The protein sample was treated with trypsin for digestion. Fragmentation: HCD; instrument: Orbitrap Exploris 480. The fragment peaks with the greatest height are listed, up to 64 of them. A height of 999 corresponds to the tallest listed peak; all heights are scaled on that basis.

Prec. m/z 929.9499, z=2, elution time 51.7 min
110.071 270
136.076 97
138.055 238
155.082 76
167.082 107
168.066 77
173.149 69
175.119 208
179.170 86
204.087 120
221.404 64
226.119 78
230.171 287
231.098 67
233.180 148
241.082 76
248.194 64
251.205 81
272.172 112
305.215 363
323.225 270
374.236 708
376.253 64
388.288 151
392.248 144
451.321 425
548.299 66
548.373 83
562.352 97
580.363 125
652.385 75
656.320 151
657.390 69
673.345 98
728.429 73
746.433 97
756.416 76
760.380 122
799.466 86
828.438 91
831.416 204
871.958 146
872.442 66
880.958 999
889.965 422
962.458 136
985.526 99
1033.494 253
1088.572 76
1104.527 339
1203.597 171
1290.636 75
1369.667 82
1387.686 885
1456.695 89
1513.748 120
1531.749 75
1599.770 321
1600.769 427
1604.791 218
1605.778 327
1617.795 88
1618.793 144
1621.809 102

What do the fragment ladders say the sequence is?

The precursor at m/z 929.9499, charge 2+, has a neutral mass of 1857.885 Da.

y series read C-terminus first; origin at water plus a proton (19.018):
y1 175.119: +156.101 = R
y? 673.345: +498.226 = a stretch of undetermined residues
y? 760.380: +87.035 = S
y? 831.416: +71.036 = A
y? 962.458: +131.042 = M
y? 1033.494: +71.036 = A
y? 1104.527: +71.033 = A
y? 1203.597: +99.070 = V
y? 1290.636: +87.039 = S
y? 1387.686: +97.050 = P
The whole peptide (MH+) lies 471.21 above the last y ion, matching S(+79.97) with the terminal +304.21

So far the sequence reads (tmtpro)-S(ph)PSVAAMAS{498.226}R, with masses in place of the unread parts.

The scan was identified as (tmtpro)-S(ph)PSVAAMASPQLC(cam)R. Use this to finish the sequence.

The gap of 498.226 is PQLC(cam), calculated 498.226.
Whole peptide: calculated 1857.880 Da, measured 1857.885.

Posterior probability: 0.99
Ion assignments:
175.12	y1
673.35	y5
760.38	y6
831.42	y7
962.46	y8
1033.49	y9
1104.53	y10
1203.60	y11
1290.64	y12
1387.69	y13
656.32	y5-NH3
1369.67	y13-H2O
657.39	b4-H3PO4
728.43	b5-H3PO4
799.47	b6-H3PO4
1088.57	b9-H3PO4
880.96	prec-H3PO4++
305.22	tag ion